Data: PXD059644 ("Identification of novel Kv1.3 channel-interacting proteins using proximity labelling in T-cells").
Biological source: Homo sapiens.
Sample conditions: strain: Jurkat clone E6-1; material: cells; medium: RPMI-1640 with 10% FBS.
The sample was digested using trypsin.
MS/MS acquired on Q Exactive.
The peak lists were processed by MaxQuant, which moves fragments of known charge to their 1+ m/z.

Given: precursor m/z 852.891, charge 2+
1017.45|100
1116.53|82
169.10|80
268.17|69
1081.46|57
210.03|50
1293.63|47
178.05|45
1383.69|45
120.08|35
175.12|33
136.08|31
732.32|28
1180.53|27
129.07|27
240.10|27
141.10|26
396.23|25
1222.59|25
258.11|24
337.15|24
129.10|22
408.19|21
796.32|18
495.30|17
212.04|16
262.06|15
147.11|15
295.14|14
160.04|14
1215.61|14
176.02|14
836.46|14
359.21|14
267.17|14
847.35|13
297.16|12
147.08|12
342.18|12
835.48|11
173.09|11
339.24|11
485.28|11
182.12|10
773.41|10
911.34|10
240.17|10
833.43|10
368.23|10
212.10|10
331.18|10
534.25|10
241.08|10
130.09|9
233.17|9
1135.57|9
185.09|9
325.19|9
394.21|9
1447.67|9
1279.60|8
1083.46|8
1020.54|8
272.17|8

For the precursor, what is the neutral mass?
M = (m/z − 1.00728) × 2 = 1703.767 Da.

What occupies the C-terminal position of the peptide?
Arginine, symbol R.

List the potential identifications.
- EQPAVVGLDSEEM[Oxidation]ER 99%

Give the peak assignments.
175.12 is y1, 240.10 is b2-H2O, 241.08 is b2-NH3, 258.11 is b2, 337.15 is b3-H2O, 408.19 is b4-H2O, 732.32 is y6-CH4SO, 796.32 is y6, 847.35 is y7-CH4SO, 911.34 is y7, 1017.45 is y9-CH4SO, 1081.46 is y9, 1116.53 is y10-CH4SO, 1180.53 is y10, 1279.60 is y11, 1383.69 is y13-CH4SO, 1447.67 is y13

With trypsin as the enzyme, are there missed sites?
No, none.

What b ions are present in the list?
b2.

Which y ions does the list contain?
y1, y6, y7, y9, y10, y11 and y13.